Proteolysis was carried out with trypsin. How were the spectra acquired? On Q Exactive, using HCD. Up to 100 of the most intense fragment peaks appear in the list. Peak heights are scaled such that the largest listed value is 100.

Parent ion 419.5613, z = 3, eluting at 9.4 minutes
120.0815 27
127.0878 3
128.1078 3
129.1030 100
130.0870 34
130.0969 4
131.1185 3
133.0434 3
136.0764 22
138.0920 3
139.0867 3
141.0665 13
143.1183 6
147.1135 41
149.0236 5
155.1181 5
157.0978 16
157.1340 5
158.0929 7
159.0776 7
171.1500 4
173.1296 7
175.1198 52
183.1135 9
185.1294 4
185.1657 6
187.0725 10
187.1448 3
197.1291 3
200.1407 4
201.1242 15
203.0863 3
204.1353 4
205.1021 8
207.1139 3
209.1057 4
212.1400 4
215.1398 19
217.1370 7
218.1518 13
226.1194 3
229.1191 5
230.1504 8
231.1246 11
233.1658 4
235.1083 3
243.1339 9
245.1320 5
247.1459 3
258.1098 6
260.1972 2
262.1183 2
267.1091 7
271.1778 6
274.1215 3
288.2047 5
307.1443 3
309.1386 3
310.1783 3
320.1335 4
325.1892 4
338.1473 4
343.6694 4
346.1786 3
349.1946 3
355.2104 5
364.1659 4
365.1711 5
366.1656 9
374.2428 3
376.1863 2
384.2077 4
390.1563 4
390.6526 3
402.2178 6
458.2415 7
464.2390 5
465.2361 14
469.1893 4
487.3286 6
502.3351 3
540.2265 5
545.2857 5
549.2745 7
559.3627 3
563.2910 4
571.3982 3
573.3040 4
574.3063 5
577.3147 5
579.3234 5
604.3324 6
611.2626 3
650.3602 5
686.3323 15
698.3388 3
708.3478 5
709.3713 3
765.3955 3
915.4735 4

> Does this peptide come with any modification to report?
None.

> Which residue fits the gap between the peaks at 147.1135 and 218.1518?
A difference of 71.0383 is observed; it matches alanine (A), residue mass 71.0371.

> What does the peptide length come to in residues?
11 amino acid residues.

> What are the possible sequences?
IEVTKHEAMAK
Posterior probability: 0.99
Competing matches: none

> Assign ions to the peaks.
129.10 (y1-H2O) | 147.11 (y1) | 130.09 (y1-NH3) | 215.14 (a2) | 201.12 (y2-NH3) | 686.33 (y6) | 218.15 (y2) | 243.13 (b2) | 458.24 (y8(2+)) | 549.27 (y5) | 402.22 (y4-H2O) | 338.15 (int. HEA) | 200.14 (y2-H2O) | 915.47 (y8) | 343.67 (y6(2+)) | 563.29 (y10-H2O(2+)) | 469.19 (int. HEAM) | 349.19 (y3) | 274.12 (int. AMA)

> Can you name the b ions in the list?
b2.

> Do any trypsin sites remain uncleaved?
The count is 1, after K5.

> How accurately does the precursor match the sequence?
The m/z calculates to 419.5604, so the error is +2.1 ppm.